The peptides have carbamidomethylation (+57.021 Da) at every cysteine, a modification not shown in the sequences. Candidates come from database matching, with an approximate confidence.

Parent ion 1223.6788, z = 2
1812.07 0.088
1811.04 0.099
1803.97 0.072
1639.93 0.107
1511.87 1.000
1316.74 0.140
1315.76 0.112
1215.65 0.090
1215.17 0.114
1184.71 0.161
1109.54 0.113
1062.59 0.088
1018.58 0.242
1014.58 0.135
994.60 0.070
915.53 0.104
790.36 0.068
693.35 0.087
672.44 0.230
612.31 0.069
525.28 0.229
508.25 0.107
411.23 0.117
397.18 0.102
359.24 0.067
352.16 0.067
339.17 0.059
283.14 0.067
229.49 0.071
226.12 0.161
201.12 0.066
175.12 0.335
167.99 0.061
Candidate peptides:
1. [Gln->pyro-Glu]-QIVSPQGNKPVMGIVQDSLLAIR: firm
Calculated monoisotopic mass: 2445.3414 Da
Precursor mass error: +0.7 ppm
Backbone bonds with an ion: 12 of 22
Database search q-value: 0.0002
Neutral mass: 2445.343 Da
Peak annotations: y1 at 175.12, SL internal at 201.12, PQ internal at 226.12, y3 at 359.24, PQGN internal at 397.18, b4 at 411.23, PQGNK internal at 525.28, y6 at 672.44, b7 at 693.35, b8-NH3 at 790.36, y8 at 915.53, y9 at 1014.58, y19(2+) at 1018.58, y11 at 1184.71, p-NH3(2+) at 1215.17, y12 at 1315.76, y14 at 1511.87, y15 at 1639.93, y17 at 1811.04

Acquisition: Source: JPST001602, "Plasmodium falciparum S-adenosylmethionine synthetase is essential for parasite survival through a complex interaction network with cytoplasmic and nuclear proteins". The study characterises S-adenosylmethionine synthetase (PfSAMS) of Plasmodium falciparum with a conditional knockdown and proximity-dependent biotin identification (BioID). Parasite lines expressing PfSAMS fused to GFP-BirA were biotin-labelled, and biotinylated proteins from schizonts or gametocytes were enriched on streptavidin and compared with controls to define the PfSAMS interaction network. Recorded for this sample: organism: Plasmodium falciparum; strain: NF54; extract: streptavidin pull-down of biotinylated proteins; method: nanoLC-MS/MS Orbitrap Exploris 480 DDA positive mode. Proteins were cut into peptides with trypsin. The fragments were produced by HCD.